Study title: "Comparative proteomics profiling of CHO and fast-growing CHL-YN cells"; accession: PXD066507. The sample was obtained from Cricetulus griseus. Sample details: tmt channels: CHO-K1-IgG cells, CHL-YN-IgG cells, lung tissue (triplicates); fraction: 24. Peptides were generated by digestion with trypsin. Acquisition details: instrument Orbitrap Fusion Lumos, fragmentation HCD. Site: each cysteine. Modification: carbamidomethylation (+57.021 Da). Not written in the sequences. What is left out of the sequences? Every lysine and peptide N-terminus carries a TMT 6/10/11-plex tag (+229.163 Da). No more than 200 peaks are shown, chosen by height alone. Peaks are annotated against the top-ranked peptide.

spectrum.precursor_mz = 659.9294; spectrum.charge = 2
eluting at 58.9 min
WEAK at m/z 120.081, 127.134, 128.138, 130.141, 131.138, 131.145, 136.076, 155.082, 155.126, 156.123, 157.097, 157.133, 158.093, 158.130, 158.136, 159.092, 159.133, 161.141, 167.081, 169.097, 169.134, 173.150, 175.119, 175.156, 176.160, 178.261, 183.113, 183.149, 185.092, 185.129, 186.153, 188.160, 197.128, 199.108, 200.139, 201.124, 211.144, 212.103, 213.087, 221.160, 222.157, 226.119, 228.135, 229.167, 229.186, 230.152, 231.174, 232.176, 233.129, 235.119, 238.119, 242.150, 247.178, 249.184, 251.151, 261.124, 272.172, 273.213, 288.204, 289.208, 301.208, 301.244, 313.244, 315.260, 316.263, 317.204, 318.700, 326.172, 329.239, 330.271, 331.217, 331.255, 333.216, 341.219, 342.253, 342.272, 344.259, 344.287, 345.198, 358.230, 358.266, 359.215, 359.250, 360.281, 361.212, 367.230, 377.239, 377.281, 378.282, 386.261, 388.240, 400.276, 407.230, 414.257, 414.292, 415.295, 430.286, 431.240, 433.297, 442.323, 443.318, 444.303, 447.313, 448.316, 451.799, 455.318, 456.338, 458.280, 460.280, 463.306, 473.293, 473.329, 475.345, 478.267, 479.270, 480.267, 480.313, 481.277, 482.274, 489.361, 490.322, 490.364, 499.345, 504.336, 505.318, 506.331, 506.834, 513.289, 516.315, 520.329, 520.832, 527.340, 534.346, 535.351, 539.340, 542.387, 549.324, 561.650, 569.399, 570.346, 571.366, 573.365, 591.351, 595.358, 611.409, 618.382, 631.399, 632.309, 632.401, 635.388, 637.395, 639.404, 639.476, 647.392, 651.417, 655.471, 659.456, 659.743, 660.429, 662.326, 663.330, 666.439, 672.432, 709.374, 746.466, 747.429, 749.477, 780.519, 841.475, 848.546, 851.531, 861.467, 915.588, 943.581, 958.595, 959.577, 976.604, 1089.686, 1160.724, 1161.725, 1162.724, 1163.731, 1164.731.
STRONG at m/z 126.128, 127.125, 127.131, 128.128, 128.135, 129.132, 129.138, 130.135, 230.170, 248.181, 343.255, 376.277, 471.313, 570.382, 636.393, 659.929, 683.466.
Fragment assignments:
| m/z | ion |
|---|---|
| 126.128 | reporter ion |
| 127.125 | reporter ion |
| 127.131 | reporter ion |
| 127.134 | reporter ion |
| 128.128 | reporter ion |
| 128.135 | reporter ion |
| 128.138 | reporter ion |
| 129.132 | reporter ion |
| 129.138 | reporter ion |
| 130.135 | reporter ion |
| 130.141 | reporter ion |
| 131.138 | reporter ion |
| 131.145 | reporter ion |
| 136.076 | imm Y |
| 183.149 | int LP-CO |
| 200.139 | int QV-CO |
| 211.144 | int LP |
| 228.135 | int QV |
| 230.170 | whole tag |
| 231.174 | whole tag isotope |
| 232.176 | whole tag 2nd isotope |
| 233.129 | int PY-CO |
| 261.124 | int PY |
| 315.260 | a1 |
| 316.263 | a1 isotope |
| 341.219 | int QVL |
| 343.255 | b1 |
| 344.259 | b1 isotope |
| 358.266 | y1-H2O |
| 359.250 | y1-NH3 |
| 376.277 | y1 |
| 377.281 | y1 isotope |
| 378.282 | y1 2nd isotope |
| 443.318 | a2 |
| 471.313 | b2 |
| 539.340 | y2 |
| 542.387 | a3 |
| 570.382 | b3 |
| 618.382 | y3-H2O |
| 636.393 | y3 |
| 637.395 | y3 isotope |
| 651.417 | precursor-NH3 2+ |
| 655.471 | a4 |
| 659.929 | precursor 2+ |
| 660.429 | precursor 2+ isotope |
| 666.439 | b4-NH3 |
| 683.466 | b4 |
| 749.477 | y4 |
| 780.519 | b5 |
| 848.546 | y5 |
| 915.588 | a6 |
| 943.581 | b6 |
| 959.577 | y6-NH3 |
| 976.604 | y6 |
Top candidate: IQVLPYK
Confidence: 99%
PTMs: only the fixed ones
Chemical formula: C58[13C]8H109N11[15N]2O14
Calculated monoisotopic mass: 1317.8426 Da
Precursor error: +1.2 ppm
Protein match: Xaa-Pro aminopeptidase 1 (Xpnpep1, A0A8C2MYB7)
Protein's organism: Cricetulus griseus
Measured neutral mass: 1317.844 Da
Stretches of unproven order: none
Another precursor seems to contribute: MVLVGDVK, charge 2, m/z 659.91; its peaks: b2 460.280, y2 475.345, b3 573.365, y4 647.392, b4 672.432, y5 746.466